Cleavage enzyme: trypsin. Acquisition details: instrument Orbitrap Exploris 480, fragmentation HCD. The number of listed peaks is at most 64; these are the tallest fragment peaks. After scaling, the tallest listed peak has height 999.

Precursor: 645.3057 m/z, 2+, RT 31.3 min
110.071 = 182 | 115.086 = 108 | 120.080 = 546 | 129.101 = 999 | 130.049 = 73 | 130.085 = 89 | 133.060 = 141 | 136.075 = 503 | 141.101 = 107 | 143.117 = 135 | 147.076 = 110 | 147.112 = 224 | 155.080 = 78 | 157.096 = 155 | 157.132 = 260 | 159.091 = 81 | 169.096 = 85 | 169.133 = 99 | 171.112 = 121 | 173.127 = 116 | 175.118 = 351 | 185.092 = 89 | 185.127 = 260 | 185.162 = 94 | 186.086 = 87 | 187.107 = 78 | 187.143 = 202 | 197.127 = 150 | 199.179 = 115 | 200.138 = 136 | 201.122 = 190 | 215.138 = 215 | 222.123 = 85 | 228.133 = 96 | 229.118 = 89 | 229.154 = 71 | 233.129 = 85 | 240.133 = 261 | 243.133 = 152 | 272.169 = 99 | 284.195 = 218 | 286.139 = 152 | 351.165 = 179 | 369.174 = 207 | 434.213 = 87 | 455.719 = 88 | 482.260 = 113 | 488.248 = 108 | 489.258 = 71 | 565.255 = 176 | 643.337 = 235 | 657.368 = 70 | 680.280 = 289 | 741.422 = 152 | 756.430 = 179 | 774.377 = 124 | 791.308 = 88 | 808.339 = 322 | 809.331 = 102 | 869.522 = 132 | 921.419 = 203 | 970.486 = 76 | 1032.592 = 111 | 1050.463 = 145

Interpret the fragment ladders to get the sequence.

Precursor neutral mass is 1288.597 Da (m/z 645.3057, charge state 2+).

y ladder, read from the C-terminal end, beginning with water plus a proton (19.018):
y1 175.118: +156.100 = R
y3 434.213: +259.095 = a gap that could be C(+57.02) + V, or M + Q
y4 565.255: +131.042 = M
y5 680.280: +115.025 = D
y6 808.339: +128.059 = Q
y7 921.419: +113.080 = L/I
y8 1050.463: +129.044 = E
From the last y ion to the whole peptide (MH+): 239.14 = a stretch that the mass alone does not identify

b series, read from the N-terminus, starting from a proton (1.007):
b? 240.133: +239.126 = a stretch that the mass alone does not identify
b? 369.174: +129.041 = E
b? 482.260: +113.086 = L/I

That gives [gap 239.126]ELQDM[gap 259.095]R; these steps do not settle the rest. Any L could be I.

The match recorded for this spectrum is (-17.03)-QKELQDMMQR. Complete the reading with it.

(-17.03)-QK accounts for the 239.126 gap (calc. 239.127).
MQ accounts for the 259.095 gap (calc. 259.099).
Whole peptide: calculated 1288.590 Da, measured 1288.597.

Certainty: very strong
Fragment ions: 175.118 y1, 434.213 y3, 565.255 y4, 680.280 y5, 808.339 y6, 921.419 y7, 1050.463 y8, 240.133 b2, 369.174 b3, 482.260 b4, 791.308 y6-NH3, 222.123 b2-H2O, 351.165 b3-H2O